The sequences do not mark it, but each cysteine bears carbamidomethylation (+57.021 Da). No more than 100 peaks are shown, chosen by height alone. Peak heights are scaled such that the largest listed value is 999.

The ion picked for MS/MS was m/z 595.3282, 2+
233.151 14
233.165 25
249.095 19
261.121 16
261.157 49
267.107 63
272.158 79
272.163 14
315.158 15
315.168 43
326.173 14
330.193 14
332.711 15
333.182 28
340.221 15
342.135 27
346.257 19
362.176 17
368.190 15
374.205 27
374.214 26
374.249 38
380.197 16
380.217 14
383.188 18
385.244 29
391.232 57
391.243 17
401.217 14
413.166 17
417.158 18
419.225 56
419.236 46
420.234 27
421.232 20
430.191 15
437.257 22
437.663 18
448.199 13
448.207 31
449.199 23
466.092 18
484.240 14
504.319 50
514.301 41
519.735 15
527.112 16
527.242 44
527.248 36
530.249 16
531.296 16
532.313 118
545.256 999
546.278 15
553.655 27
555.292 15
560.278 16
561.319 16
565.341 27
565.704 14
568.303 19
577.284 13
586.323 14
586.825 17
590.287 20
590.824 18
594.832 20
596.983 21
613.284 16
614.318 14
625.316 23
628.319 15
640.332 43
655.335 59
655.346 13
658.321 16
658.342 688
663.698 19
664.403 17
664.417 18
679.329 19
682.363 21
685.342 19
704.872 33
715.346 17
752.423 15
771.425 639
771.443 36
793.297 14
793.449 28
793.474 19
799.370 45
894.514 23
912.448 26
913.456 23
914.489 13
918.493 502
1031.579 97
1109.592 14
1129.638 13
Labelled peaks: y10 (918.493); y11 +L (1031.579); b3 +SAL (272.163); b4 +I (385.244); y7-18^2 (315.168); precursor-18^2 (586.323); precursor-18^2 M+1 (586.825)
Candidates, best first:
1. SALITGADSGIGK (possible)
2. SALITGDASGIGK (unlikely)
Precursor neutral mass: 1188.642 Da

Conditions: Sample species: Chryseobacterium nematophagum. Sample details: material: culture supernatant (secreted proteins); genotype: wild type; time: overnight culture; extract: TCA precipitation. Digestion: trypsin. Spectrometer: timsTOF HT.